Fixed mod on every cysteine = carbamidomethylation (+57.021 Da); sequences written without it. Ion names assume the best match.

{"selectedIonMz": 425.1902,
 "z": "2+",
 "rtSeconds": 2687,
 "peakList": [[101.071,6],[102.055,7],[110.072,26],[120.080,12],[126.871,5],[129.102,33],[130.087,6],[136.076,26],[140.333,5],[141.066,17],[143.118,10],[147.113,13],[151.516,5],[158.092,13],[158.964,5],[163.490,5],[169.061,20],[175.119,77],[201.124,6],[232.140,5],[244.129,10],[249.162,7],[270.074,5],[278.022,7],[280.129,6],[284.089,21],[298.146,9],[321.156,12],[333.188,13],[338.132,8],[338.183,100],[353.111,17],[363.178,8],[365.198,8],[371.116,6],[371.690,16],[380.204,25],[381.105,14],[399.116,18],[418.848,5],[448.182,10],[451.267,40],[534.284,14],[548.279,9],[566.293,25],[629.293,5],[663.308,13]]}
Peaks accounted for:
175.119,y(1) +R
338.183,y(2) +Y
451.267,y(3) +L
566.293,y(4) +D
663.308,y(5) +N[Ammonia-loss]
284.089,b(3) +EGN[Ammonia-loss]
399.116,b(4) +D
158.092,y(1)-NH3
321.156,y(2)-NH3
548.279,y(4)-H2O
169.061,b(2)-H2O
381.105,b(4)-H2O
102.055,a(1)
270.074,int. GN[Ammonia-loss]D
136.076,immonium Y
Peptide: EGN[Ammonia-loss]DLYR, 0.75

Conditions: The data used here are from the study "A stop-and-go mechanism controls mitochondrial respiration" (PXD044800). The sample was sourced from Saccharomyces cerevisiae. The sample: material: mitochondria. Digest: trypsin. The experiment used Orbitrap Exploris 480 as its mass spectrometer.